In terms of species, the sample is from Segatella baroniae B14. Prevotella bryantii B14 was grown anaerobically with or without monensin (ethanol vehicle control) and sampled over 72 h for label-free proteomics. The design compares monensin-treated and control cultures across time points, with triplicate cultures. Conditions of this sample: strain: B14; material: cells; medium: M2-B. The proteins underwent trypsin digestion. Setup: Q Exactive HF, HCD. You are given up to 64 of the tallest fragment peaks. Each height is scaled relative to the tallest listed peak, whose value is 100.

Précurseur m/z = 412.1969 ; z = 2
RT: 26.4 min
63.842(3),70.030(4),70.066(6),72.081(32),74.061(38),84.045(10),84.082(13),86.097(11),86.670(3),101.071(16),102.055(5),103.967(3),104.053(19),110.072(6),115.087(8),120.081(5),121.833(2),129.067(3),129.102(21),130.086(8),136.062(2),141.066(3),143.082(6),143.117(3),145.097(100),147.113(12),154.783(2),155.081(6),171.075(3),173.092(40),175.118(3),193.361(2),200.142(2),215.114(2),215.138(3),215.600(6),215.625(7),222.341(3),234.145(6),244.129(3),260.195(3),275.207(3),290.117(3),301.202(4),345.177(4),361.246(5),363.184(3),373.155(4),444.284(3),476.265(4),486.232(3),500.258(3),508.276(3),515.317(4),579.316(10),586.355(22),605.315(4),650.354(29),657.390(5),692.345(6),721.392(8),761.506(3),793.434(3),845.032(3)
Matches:
  MSEIESK | highly likely
Modified residues: none | Calculated mass: 822.3793 Da | Mass error: -0.1 ppm | Intensity explained: 22% | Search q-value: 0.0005 | Protein match: Acyl carrier protein (acpP, D8DXQ0)
Peak annotations: 84.05 = Imm-E-H2O | 84.08 = Imm-K-NH3 | 86.10 = Imm-L/I | 102.06 = Imm-E | 104.05 = Imm-M | 129.10 = y1-H2O | 130.09 = y1-NH3 | 147.11 = y1 | 234.15 = y2 | 345.18 = y3-H2O | 363.18 = y3 | 476.27 = y4 | 605.32 = y5 | 692.35 = y6
Probable second peptide in the scan: TAAAM[+15.9949]TLK (2+, m/z 411.72): 173.09 = b2 | 244.13 = b3 | 260.20 = y2 | 361.25 = y3 | 579.32 = y5 | 650.35 = y6 | 721.39 = y7